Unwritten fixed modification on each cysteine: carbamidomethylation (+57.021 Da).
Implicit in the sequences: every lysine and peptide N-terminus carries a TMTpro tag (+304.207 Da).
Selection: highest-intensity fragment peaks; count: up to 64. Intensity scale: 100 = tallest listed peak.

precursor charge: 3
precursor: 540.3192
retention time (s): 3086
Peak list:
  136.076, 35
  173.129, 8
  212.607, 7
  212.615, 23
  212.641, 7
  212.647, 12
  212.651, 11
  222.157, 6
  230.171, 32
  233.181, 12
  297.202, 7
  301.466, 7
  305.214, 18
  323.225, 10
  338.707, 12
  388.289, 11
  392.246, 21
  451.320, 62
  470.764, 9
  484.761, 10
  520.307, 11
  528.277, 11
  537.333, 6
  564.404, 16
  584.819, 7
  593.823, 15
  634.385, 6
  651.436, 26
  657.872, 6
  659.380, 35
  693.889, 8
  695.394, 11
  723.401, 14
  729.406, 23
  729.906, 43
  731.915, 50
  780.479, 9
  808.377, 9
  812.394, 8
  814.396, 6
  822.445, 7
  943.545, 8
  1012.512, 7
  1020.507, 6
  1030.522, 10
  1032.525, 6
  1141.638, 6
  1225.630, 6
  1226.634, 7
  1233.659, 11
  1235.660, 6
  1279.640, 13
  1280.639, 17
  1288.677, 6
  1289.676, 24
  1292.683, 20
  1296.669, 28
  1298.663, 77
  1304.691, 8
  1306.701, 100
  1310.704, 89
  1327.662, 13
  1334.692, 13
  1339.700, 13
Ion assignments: 451.320 [y(1) +K]; 564.404 [y(2) +L]; 651.436 [y(3) +S]; 780.479 [y(4) +E]; 943.545 [y(5) +Y]; 392.246 [b(1) +S]; 520.307 [b(2) +Q]; 338.707 [b(3)^2 +R]; 484.761 [b(5)^2 +YE]; 528.277 [b(6)^2 +S]; 584.819 [b(7)^2 +L]; 659.380 [b(3)-NH3]; 822.445 [b(4)-NH3]; 136.076 [imm Y]; 305.214 [intact tag]
Interpretation: SQRYESLK - almost certain, 99%
Modifications: only the fixed ones
Mass error: +1.4 ppm
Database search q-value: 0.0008
Precursor neutral mass: 1617.936 Da

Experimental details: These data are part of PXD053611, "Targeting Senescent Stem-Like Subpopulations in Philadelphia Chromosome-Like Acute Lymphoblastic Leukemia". organism=Mus musculus. The digest was prepared with trypsin. Instrument and fragmentation method: Q Exactive HF, HCD.